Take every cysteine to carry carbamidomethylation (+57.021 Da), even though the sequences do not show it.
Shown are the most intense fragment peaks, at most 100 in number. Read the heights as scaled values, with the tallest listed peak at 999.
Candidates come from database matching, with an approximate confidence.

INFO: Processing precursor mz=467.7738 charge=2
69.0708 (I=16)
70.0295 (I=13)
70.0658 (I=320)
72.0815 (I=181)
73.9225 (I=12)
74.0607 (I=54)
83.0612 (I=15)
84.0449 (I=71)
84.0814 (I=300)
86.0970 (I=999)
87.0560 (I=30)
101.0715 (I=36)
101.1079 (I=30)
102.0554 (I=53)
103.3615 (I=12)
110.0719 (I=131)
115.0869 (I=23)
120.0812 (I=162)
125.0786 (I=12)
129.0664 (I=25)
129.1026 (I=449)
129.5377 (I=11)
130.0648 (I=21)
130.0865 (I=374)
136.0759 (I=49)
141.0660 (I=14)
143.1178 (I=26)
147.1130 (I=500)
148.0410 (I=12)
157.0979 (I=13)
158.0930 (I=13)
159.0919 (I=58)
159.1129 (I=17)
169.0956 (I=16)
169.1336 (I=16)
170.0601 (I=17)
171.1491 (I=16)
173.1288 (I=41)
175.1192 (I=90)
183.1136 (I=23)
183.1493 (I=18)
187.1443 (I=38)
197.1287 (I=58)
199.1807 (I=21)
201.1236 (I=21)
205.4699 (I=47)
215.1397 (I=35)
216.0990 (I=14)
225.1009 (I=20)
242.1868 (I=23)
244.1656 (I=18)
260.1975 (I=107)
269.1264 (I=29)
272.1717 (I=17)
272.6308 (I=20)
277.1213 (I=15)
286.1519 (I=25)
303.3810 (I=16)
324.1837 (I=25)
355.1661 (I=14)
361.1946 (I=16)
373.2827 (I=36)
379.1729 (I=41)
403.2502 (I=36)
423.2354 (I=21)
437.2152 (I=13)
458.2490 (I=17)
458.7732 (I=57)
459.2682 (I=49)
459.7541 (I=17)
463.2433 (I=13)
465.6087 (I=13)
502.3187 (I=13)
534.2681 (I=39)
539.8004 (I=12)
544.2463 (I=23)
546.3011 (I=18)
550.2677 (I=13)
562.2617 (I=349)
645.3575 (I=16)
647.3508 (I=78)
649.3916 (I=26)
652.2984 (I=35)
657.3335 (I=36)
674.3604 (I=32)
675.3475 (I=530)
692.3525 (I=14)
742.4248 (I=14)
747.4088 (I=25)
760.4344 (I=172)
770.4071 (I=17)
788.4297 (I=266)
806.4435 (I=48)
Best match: ERFELLK, probability 98%
Intensity explained: 68%
Backbone bonds with an ion: 6 of 6
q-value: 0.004
Species: Homo sapiens
Neutral mass: 933.533 Da
Order taken from the database: none
Matched peaks: 84.04 Imm-E-H2O, 84.08 Imm-K-NH3, 86.10 Imm-L/I, 101.11 Imm-K, 102.06 a1, 120.08 Imm-F, 129.10 y1-H2O, 130.09 y1-NH3, 147.11 y1, 242.19 y2-H2O, 260.20 y2, 269.13 b2-NH3, 272.63 b4-H2O(2+), 286.15 b2, 373.28 y3, 403.25 y6(2+), 502.32 y4, 534.27 a4, 544.25 b4-H2O, 546.30 RFEL internal, 562.26 b4, 647.35 a5, 649.39 y5, 657.33 b5-H2O, 675.35 b5, 760.43 a6, 788.43 b6

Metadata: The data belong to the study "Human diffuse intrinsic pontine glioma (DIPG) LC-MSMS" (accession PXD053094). The sample is from Homo sapiens. Sample details: material: anti-Flag immunoprecipitate from whole-cell lysate; extract: Flag affinity pull-down, SDS-PAGE gel bands. The digesting enzyme was trypsin. These are HCD spectra acquired on Q Exactive HF.